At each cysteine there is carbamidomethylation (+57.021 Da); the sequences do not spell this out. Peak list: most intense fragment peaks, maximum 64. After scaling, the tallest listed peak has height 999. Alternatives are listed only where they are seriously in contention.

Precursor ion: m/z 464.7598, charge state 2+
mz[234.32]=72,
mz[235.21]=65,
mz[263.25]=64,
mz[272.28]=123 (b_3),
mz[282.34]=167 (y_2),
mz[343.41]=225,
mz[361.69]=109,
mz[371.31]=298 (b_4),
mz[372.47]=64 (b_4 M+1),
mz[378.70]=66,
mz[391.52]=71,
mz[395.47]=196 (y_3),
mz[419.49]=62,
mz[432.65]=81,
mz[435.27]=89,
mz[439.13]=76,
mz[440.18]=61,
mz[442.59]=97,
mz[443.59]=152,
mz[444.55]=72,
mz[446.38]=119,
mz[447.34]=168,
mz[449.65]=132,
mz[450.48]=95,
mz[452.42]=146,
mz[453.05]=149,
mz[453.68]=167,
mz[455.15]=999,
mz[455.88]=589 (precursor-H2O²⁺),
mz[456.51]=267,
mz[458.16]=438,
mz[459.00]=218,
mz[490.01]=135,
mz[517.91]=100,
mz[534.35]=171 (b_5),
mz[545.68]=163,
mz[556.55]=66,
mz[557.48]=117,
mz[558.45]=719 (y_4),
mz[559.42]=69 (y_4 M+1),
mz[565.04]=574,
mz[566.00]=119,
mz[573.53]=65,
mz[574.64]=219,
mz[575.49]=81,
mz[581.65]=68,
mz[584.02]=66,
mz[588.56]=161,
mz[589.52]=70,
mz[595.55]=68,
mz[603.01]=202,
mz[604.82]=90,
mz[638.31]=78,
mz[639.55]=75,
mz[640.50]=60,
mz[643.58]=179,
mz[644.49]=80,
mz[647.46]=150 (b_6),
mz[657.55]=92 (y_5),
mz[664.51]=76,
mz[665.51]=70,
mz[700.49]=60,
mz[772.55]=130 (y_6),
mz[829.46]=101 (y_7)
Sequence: VGDVYIPR(+10.01)
Confidence: secure, 99%
Elemental formula: C36[13C]6H67N7[15N]4O12; Explained intensity: 28%; Cleavages seen: 6 of 7; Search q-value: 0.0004; Residues the ladder does not order: P7-R8

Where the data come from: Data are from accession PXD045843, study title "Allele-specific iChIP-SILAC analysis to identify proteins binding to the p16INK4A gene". In terms of species, the sample is from Homo sapiens. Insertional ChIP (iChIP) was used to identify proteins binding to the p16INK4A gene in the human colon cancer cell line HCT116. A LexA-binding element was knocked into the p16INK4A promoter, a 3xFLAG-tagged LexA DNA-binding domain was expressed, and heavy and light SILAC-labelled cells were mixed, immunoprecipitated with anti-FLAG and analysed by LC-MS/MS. Sample details: strain: HCT116; material: cells; treatment: anti-FLAG immunoprecipitation (iChIP of p16INK4A locus). Digest: trypsin. The fragmentation method was CID, and the measurements were made on LTQ Orbitrap Velos. Fragment m/z values are accurate only to about 0.5.